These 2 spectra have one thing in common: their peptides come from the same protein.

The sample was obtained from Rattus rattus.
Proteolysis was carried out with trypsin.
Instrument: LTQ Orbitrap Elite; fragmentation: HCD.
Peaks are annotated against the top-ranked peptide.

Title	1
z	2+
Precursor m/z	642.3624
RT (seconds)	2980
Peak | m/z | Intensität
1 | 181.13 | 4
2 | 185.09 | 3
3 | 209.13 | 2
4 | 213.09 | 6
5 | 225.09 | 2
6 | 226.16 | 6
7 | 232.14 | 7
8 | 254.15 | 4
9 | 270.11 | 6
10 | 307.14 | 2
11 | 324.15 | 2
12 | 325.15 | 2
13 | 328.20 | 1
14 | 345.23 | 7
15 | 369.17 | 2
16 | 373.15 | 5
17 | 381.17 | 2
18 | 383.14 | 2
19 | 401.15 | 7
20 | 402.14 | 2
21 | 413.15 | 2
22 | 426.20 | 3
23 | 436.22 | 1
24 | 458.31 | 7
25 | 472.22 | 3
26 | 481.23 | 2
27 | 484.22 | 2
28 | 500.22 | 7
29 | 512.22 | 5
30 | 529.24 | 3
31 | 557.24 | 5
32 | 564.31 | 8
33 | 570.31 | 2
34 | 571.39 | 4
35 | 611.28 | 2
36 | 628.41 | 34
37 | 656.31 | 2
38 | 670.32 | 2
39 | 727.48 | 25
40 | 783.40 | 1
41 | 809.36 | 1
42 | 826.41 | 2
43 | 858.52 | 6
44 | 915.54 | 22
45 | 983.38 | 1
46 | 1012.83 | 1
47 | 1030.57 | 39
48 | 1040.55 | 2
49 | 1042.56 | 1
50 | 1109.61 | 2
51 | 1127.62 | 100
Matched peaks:
185.09  internal PD-CO
213.09  internal PD
226.16  a2
232.14  y2
254.15  b2
270.11  internal PDG
328.20  y3-NH3
345.23  y3
369.17  b3
401.15  internal PDGM
426.20  b4
458.31  y4
500.22  internal PDGMV
529.24  a5
557.24  b5
564.31  y11++
571.39  y5
628.41  y6
656.31  b6
727.48  y7
826.41  b8
858.52  y8
915.54  y9
1030.57  y10
1109.61  b11
1127.62  y11
Hits:
1. [+57.0215]-VPDGMVGLIIGR: 85%

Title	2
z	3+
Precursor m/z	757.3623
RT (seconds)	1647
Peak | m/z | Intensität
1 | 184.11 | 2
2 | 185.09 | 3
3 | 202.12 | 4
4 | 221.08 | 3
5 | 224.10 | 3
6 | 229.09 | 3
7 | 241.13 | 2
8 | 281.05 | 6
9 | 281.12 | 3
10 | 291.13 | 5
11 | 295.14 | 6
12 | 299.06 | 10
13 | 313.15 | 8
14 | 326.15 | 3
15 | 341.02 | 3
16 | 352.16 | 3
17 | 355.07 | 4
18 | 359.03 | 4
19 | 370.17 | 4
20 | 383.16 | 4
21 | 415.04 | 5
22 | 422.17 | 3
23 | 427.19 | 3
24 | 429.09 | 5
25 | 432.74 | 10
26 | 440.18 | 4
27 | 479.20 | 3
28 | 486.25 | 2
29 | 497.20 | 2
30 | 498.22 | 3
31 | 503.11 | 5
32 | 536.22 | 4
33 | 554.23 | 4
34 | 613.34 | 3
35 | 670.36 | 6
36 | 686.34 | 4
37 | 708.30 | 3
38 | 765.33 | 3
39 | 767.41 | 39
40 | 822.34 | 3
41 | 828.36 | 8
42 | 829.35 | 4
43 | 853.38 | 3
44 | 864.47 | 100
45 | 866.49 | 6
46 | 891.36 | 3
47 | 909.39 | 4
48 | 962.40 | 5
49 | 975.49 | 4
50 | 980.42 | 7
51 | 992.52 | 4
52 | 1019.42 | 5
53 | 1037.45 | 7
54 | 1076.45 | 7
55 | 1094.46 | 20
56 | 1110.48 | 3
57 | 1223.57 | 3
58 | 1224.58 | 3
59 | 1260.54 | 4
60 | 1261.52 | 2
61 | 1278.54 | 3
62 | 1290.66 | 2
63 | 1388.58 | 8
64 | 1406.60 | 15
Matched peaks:
185.09  internal PS
229.09  internal GGGG
295.14  internal PSQ-H2O
313.15  internal PSQ
326.15  b5
370.17  internal GPSQ
383.16  b6
422.17  b7-H2O
432.74  y10++
440.18  b7
479.20  b8-H2O
497.20  b8
613.34  y7
670.36  y8
708.30  b11
765.33  b12
767.41  y9
822.34  b13
864.47  y10
962.40  b15-H2O
975.49  y11-NH3
980.42  b15
992.52  y11
1019.42  b16-H2O
1037.45  b16
1076.45  b17-H2O
1094.46  b17
1260.54  b19-H2O
1278.54  b19
1290.66  y15
1388.58  b20-H2O
1406.60  b20
Hits:
1. GGGPGGGGPGGGGASGGPSQPPGGGGPGIR: 98%

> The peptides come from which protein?
Far upstream element-binding protein 2 (Khsrp, Q99PF5, Rattus norvegicus).

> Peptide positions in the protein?
GGGPGGGGPGGGGASGGPSQPPGGGGPGIR (42-71), VPDGMVGLIIGR (152-163).

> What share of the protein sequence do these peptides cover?
42 of 721 residues, which is 6%.